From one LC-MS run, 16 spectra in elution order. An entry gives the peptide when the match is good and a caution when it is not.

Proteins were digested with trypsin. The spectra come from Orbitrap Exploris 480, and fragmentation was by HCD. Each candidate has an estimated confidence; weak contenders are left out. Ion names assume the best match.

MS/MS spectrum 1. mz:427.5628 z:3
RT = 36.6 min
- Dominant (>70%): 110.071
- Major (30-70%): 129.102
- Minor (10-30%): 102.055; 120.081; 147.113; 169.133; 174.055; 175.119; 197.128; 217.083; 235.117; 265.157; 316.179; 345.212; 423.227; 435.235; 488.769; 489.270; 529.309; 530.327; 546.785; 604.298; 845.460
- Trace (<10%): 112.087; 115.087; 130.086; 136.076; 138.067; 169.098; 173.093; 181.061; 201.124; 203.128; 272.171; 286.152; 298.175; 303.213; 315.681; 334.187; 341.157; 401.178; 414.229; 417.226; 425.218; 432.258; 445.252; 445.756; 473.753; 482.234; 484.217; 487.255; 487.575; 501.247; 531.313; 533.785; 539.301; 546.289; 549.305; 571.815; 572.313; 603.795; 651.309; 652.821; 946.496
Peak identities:
102.055 → imm. E
110.071 → imm. H
112.087 → imm. R-NH3
175.119 → y1
265.157 → y4 2+
303.213 → y2
315.681 → y5 2+
432.258 → y3
529.309 → y4
533.785 → y9 2+
651.309 → b6
Possible identities:
1. VDHGIETPEKR [0.70]
2. none of these [0.30]

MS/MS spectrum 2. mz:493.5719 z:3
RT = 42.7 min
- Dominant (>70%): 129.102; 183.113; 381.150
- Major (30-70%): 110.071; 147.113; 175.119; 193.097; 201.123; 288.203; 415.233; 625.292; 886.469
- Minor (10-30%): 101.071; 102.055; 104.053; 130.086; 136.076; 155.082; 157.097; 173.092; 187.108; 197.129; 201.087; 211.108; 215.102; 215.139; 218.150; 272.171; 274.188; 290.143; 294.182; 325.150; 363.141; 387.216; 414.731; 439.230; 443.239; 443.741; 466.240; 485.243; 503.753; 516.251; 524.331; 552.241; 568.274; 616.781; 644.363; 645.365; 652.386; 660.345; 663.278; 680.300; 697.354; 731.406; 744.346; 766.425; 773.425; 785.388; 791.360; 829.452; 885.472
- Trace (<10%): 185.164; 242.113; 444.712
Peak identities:
101.071 → imm. Q
102.055 → a1
104.053 → imm. M
129.102 → y1-H2O
130.086 → y1-NH3
147.113 → y1
201.123 → a2
211.108 → b2-H2O
325.150 → b3-H2O
439.230 → y7 2+
503.753 → y8 2+
568.274 → y9 2+
616.781 → y10-NH3 2+
625.292 → y10 2+
Possible identities:
1. EVNEELRSDQMK isolated at M+1 [0.90]
Modified residues: none; Elemental formula: C59H100N18O24S; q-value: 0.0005

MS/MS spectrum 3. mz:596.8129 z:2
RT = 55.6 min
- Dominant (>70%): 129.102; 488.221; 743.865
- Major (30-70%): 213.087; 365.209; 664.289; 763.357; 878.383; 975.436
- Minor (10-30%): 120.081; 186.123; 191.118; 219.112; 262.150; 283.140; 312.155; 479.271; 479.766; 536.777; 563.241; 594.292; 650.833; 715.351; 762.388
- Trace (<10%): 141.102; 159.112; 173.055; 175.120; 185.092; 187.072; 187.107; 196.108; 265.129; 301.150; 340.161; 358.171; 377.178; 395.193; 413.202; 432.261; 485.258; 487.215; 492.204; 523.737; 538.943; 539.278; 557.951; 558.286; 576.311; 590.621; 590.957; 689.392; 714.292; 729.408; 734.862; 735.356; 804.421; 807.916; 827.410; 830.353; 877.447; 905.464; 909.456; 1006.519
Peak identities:
159.112 → a2
175.120 → y1
187.107 → b2
576.311 → y6
689.392 → y7
804.421 → y8
905.464 → y9
1006.519 → y10
Possible identities:
1. SVTTDLTASAAR [0.75]
2. none of these [0.25]

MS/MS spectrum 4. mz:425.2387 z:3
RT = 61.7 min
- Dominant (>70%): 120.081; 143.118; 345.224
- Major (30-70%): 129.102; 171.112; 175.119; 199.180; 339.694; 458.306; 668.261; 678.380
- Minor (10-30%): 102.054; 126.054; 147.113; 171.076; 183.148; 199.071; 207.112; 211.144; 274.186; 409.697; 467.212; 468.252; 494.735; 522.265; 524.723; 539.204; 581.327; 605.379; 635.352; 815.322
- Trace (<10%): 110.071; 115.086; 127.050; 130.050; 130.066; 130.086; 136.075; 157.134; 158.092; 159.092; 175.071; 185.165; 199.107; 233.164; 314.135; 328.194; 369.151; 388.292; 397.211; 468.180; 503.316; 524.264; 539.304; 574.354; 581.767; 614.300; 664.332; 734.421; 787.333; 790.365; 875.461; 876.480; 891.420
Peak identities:
102.054 → imm. E
120.081 → imm. F
158.092 → y1-NH3
175.119 → y1
468.252 → b4
522.265 → y4
539.304 → b5
635.352 → y5
734.421 → y6
Possible identities:
1. KNPQAVIEAFR isolated at M+1 [0.60]
2. none of these [0.40]

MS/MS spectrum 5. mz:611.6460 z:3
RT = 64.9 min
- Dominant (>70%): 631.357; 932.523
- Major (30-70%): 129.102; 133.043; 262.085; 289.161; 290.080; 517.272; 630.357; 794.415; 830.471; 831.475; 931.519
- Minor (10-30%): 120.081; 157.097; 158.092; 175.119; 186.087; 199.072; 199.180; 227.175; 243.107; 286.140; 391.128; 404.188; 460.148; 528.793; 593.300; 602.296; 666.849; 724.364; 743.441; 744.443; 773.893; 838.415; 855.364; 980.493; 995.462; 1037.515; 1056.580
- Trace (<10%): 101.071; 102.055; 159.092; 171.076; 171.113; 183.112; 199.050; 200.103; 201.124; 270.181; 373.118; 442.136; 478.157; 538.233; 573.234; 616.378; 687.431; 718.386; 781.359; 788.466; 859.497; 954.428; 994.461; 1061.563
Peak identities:
101.071 → imm. Q
102.055 → imm. E
120.081 → imm. F
129.102 → a2
157.097 → b2
158.092 → y1-NH3
175.119 → y1
286.140 → b3
528.793 → y9 2+
666.849 → y11 2+
718.386 → y6
724.364 → y12 2+
773.893 → y13 2+
831.475 → y7
838.415 → y14 2+
1056.580 → y9
Possible identities:
1. GVEVDFEPQLGKDKDR isolated at M+1 [0.99]
Modified residues: none; Elemental formula: C79H126N22O28; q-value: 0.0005

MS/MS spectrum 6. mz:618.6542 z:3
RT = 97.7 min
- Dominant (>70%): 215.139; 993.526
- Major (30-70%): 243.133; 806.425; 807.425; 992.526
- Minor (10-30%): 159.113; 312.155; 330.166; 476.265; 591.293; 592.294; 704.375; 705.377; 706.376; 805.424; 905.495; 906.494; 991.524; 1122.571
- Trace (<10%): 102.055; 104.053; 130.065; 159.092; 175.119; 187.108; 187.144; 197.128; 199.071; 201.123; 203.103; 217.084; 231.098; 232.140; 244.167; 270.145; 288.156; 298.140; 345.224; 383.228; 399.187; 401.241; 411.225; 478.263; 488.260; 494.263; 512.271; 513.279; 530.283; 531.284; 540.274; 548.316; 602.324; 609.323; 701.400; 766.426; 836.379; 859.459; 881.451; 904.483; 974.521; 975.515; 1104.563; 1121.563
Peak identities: no assignments
Possible identities: unassigned

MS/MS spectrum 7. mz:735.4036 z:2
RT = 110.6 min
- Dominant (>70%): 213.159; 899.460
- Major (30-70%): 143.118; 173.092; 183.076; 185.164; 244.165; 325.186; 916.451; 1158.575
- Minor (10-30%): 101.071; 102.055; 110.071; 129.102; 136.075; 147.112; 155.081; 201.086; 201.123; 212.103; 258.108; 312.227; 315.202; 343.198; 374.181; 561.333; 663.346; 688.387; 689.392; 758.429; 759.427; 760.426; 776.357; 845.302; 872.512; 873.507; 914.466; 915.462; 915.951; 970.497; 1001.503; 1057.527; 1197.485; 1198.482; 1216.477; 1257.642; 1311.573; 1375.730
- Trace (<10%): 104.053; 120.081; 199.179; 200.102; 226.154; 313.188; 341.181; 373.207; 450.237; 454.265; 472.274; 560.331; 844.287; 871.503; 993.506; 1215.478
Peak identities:
110.071 → imm. H
120.081 → imm. F
185.164 → a2
213.159 → b2
312.227 → b3
374.181 → y3
450.237 → y8 2+
663.346 → internal PTDVIH
899.460 → y8
970.497 → y9
1057.527 → y10
1158.575 → y11
1257.642 → y12
Possible identities:
1. VLVTSAPTDVIHAF [0.90]
Modified residues: none; Elemental formula: C68H108N16O20; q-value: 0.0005

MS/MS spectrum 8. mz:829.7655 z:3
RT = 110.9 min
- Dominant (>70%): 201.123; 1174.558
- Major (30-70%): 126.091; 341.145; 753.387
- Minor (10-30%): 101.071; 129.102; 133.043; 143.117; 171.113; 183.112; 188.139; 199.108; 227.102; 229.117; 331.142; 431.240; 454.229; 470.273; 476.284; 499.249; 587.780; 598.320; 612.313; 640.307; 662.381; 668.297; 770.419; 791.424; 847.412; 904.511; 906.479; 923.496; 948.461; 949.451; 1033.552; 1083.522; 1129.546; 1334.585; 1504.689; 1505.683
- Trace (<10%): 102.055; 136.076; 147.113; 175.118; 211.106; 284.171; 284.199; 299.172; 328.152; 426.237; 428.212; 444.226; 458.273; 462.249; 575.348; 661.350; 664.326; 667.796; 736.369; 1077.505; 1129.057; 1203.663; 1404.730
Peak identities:
101.071 → imm. Q
102.055 → imm. E
143.117 → a2
171.113 → b2
175.118 → y1
299.172 → b3
428.212 → b4
458.273 → y4-H2O
476.284 → y4
499.249 → b5
575.348 → y5
598.320 → b6
662.381 → y6
791.424 → y7
904.511 → y8
1033.552 → y9
1203.663 → y11
1404.730 → y13
Possible identities:
1. AVQEAVGADLQSNGLELESVSLTR isolated at M+1 [0.95]
Modified residues: none; Elemental formula: C104H176N30O40; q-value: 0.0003

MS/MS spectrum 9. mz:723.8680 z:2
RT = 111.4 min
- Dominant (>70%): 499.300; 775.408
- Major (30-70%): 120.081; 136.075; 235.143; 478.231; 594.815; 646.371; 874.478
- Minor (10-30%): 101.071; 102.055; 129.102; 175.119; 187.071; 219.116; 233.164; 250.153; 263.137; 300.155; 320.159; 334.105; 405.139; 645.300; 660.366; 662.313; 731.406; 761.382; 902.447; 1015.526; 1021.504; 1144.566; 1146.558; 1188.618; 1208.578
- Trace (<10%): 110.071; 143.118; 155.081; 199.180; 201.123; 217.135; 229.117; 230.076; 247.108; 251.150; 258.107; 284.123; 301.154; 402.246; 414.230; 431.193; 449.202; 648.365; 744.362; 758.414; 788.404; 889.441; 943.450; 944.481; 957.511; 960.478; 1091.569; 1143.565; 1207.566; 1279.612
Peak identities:
102.055 → imm. E
175.119 → y1
187.071 → b2
300.155 → b3
431.193 → b4
788.404 → y6
902.447 → y7
1015.526 → y8
1146.558 → y9
Possible identities:
1. DALMINNAEWLR isolated at M+1 [0.90]
Modified residues: none; Elemental formula: C63H100N18O19S; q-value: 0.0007

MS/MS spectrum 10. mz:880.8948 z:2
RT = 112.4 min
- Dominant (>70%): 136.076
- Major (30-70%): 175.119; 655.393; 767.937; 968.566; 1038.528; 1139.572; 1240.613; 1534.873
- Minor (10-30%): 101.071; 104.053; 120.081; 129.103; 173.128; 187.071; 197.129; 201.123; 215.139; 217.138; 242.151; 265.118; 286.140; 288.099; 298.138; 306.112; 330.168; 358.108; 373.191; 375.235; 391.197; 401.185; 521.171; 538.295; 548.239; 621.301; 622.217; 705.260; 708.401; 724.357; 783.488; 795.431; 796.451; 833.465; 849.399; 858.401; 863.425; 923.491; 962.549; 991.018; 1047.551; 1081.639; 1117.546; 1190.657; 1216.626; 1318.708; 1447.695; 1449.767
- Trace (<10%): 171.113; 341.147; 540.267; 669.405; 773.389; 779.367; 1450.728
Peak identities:
101.071 → imm. Q
136.076 → imm. Y
175.119 → y1
358.108 → b3
375.235 → y3
521.171 → b4
538.295 → y4
622.217 → b5
705.260 → b6-H2O
708.401 → y6
795.431 → y7
923.491 → y8
1038.528 → y9
1139.572 → y10
1240.613 → y11
Possible identities:
1. C(pyrocam)DVYTTDQSGLYSLR [0.70]
2. none of these [0.30]

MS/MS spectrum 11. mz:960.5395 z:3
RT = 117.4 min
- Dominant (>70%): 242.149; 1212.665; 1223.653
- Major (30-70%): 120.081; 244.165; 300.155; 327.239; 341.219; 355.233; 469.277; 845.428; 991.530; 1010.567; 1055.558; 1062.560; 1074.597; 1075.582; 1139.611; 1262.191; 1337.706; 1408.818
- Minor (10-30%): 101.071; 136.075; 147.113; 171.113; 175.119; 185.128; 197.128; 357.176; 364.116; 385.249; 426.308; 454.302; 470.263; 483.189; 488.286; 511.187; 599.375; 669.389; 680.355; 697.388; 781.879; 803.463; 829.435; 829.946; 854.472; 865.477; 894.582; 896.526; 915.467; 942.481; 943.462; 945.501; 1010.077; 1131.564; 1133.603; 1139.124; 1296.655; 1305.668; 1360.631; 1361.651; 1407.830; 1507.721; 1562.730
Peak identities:
101.071 → imm. Q
120.081 → imm. F
171.113 → b2
175.119 → y1
242.149 → b3
327.239 → a4
341.219 → internal GAIV
355.233 → b4
426.308 → a5
454.302 → b5
854.472 → y17 2+
942.481 → b9-H2O
1010.077 → y20 2+
1074.597 → y21 2+
1139.124 → y22 2+
1212.665 → y23 2+
1262.191 → y24 2+
Possible identities:
1. LGAIVFEETPLPRPSGAAVTQALVEGVR isolated at M+2 [0.90]
Modified residues: none; Elemental formula: C129H213N35O39; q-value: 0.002

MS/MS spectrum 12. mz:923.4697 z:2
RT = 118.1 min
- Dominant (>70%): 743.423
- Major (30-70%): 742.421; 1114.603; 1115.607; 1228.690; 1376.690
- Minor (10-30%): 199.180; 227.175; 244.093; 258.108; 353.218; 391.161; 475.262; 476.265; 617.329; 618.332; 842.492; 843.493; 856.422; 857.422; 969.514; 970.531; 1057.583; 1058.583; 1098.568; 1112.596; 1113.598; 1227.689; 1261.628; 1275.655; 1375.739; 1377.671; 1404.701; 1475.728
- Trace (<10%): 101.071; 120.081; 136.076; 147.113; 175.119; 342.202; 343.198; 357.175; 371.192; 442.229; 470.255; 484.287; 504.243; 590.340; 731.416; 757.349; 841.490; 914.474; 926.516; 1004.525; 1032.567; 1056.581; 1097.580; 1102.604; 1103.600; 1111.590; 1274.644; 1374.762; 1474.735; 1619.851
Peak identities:
120.081 → imm. F
136.076 → imm. Y
147.113 → y1
353.218 → b4-H2O
757.349 → y6
856.422 → y7
914.474 → p-H2O 2+
969.514 → y8
1098.568 → y9
1261.628 → y10
1475.728 → y12
Possible identities:
1. VGLTVDYQ(deam)IVDNFYAK [0.80]
2. none of these [0.20]

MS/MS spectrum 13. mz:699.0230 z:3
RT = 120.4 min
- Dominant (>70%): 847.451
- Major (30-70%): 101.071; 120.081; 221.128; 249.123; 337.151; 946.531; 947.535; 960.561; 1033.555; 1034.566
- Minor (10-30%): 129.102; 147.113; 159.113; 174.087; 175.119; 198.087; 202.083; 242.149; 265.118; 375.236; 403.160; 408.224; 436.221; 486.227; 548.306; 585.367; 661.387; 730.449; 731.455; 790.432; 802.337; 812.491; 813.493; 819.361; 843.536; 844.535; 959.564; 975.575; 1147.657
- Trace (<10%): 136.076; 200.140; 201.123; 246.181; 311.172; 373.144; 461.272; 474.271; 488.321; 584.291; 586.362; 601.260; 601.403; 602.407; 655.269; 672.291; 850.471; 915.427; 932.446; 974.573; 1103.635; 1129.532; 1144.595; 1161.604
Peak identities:
101.071 → imm. Q
120.081 → imm. F
129.102 → y1-H2O
147.113 → y1
174.087 → a2
202.083 → b2
246.181 → y2
373.144 → b4
461.272 → y4
486.227 → b5
548.306 → y5
601.260 → b6
655.269 → b7-NH3
661.387 → y6
672.291 → b7
790.432 → y7
802.337 → b8-NH3
819.361 → b8
847.451 → y8
915.427 → b9-NH3
932.446 → b9
946.531 → y9
947.535 → y9 M+1
1033.555 → y10
1034.566 → y10 M+1
1129.532 → b11-H2O
1144.595 → y11-NH3
1161.604 → y11
Possible identities:
1. NSGNIDAFLQSVGELSNTVK isolated at M+2 [0.99]
Modified residues: none; Elemental formula: C89H145N25O33; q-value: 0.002

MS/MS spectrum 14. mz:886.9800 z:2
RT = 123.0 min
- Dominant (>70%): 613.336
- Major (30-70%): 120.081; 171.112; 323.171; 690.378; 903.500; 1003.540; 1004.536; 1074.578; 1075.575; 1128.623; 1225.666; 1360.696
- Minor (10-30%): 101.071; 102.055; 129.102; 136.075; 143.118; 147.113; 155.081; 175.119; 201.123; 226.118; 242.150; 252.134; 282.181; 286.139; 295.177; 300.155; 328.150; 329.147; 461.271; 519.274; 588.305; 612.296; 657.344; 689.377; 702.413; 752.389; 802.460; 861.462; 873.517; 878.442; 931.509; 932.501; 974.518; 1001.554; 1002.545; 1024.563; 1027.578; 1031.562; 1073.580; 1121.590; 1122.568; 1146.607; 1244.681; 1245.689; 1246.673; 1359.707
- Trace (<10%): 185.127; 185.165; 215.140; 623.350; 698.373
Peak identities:
102.055 → imm. E
143.118 → a2
171.112 → b2
175.119 → y1
242.150 → internal GLA
286.139 → internal LDG
300.155 → b3
519.274 → y4
613.336 → y12-H2O 2+
689.377 → y6
690.378 → y6 M+1
698.373 → b7
802.460 → y7
931.509 → y8
1002.545 → y9
1003.540 → y9 M+1
1004.536 → y9 M+2
1073.580 → y10
1074.578 → y10 M+1
1075.575 → y10 M+2
1121.590 → b12-H2O
1225.666 → y12-H2O
Possible identities:
1. AVELDGLAAELGLAC(cam)IR isolated at M+2 [0.99]
Modified residues: carbamidomethylation on C15; Elemental formula: C76H131N21O25S; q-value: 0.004

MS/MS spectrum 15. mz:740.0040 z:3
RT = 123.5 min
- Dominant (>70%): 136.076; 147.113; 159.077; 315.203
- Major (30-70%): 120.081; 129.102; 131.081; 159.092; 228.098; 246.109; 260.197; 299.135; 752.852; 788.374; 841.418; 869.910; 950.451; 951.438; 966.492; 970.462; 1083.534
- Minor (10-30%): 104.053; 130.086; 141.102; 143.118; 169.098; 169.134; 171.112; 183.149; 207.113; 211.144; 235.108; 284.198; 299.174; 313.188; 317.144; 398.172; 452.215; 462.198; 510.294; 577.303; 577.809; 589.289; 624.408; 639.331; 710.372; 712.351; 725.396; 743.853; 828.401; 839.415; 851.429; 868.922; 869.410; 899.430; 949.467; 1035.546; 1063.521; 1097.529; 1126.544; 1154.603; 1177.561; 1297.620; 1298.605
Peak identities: no assignments
Possible identities: no peptide assigned

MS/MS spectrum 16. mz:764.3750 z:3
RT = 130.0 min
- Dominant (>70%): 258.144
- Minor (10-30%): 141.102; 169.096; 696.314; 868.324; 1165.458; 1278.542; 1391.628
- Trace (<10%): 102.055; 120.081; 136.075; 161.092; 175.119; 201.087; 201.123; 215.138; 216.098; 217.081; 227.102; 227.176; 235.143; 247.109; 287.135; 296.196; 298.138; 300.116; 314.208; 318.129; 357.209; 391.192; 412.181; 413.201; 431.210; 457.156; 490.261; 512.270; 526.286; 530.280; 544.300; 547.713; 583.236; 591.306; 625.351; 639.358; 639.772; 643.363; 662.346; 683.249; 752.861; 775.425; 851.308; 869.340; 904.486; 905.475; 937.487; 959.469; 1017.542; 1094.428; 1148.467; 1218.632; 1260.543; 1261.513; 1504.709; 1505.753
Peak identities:
102.055 → imm. E
141.102 → internal PA-CO
161.092 → y2
169.096 → internal PA
201.087 → internal EA
201.123 → internal IS
215.138 → internal TL
217.081 → internal SE
227.102 → internal PE
227.176 → internal IL
258.144 → y3
296.196 → internal LIS-H2O
298.138 → internal PEA
300.116 → internal SET-H2O
314.208 → internal LIS
318.129 → internal SET
357.209 → y4
412.181 → b4
431.210 → internal ISET
457.156 → internal EPDD
683.249 → internal PEPDDE
851.308 → b8-NH3
868.324 → b8
1094.428 → b10
1165.458 → b11
1260.543 → b12-H2O
1261.513 → b12-NH3
1278.542 → b12
1391.628 → b13
1504.709 → b14
Possible identities:
1. QGPEPDDEPEAILISETLVPAA [0.90]
Modified residues: none; Elemental formula: C100H159N23O38; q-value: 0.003